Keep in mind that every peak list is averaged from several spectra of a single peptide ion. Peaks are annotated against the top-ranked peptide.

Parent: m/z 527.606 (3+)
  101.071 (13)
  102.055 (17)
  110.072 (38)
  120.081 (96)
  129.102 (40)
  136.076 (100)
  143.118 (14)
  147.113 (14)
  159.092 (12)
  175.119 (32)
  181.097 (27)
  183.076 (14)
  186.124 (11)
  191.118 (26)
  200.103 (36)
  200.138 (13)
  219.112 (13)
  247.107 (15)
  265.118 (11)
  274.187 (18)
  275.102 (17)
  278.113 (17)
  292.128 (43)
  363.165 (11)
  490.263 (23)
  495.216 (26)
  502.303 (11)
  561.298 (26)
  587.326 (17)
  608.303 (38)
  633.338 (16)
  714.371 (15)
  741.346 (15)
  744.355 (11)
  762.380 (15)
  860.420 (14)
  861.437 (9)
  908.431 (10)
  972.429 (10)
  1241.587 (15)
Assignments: 175.12 -> y1, 274.19 -> y2, 490.26 -> y4, 561.30 -> y5, 860.42 -> y8, 495.22 -> b4, 608.30 -> b5, 101.07 -> imm(Q), 102.06 -> imm(E), 110.07 -> imm(H), 861.44 -> y8 M+1
Best hit: HDELIIGNQASEVR
Conf.: 99%
Chemical formula: C66H109N21O24
Monoisotopic mass: 1579.7954 Da
Protein's organism: Escherichia coli
Order not fixed by the main ion series: H1-L4, G7-Q9, S11-E12

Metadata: Sample: Escherichia coli. The fragmentation method was HCD.